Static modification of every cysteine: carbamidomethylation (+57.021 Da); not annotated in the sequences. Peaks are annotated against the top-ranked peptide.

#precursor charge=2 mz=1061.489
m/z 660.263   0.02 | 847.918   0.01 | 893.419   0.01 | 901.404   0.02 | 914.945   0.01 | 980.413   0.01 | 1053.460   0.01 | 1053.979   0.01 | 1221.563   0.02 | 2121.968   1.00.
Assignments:
893.42,y8+
1221.56,y11+
660.26,b5+
901.40,b7+
2121.97,precursor+
Match: MYHNNQLAEQGQFDEGLK
Match confidence: uncertain
Measured neutral mass: 2120.963 Da

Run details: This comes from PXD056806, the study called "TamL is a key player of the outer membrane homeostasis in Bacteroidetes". Organism(s): Flavobacterium johnsoniae. Conditions of this sample: medium: CYE medium. The peptides come from proteins digested with trypsin. What were the spectra measured on? timsTOF Pro.